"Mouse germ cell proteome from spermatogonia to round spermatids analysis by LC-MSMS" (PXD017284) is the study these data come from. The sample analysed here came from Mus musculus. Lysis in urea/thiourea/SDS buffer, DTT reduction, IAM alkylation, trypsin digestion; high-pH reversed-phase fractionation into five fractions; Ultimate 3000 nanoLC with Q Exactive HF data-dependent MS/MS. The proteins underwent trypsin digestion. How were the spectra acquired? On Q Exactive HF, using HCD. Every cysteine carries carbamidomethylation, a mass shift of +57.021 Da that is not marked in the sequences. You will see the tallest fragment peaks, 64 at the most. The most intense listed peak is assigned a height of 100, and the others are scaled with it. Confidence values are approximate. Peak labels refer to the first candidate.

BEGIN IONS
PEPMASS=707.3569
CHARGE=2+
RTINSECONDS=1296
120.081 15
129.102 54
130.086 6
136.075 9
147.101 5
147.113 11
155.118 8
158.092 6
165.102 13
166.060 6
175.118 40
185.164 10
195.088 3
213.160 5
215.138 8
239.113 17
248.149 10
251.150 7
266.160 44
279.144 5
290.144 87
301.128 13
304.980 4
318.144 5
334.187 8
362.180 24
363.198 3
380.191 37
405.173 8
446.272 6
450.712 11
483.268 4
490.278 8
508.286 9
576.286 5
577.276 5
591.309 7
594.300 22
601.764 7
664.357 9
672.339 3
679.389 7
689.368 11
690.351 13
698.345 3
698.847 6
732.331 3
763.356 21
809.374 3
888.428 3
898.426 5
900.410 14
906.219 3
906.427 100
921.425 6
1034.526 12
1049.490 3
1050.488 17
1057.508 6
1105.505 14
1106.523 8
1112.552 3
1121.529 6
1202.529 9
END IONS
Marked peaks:
175.118  y1+
290.144  y2+
405.173  y3+
809.374  y7+
906.427  y8+
1034.526  y9+
380.191  b3+
508.286  b4+
158.092  y1-NH3+
362.180  b3-H2O+
490.278  b4-H2O+
215.138  a2+
698.345  p-H2O++
698.847  p-NH3++
251.150  IH internal
266.160  HK internal
318.144  PGY internal
136.075  immonium Y
First choice: EIHKPGYLAN(deam)DR
Probability: 0.99
Molecular formula: C62H96N18O20; Precursor mass error: -3.9 ppm; Intensity explained: 49%; Bonds covered: 6 of 11; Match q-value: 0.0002; Protein match: Radixin (Rdx, P26043); Organism: Mus musculus; Neutral mass: 1412.699 Da; Residues the ladder does not order: E1-H3, G6-A9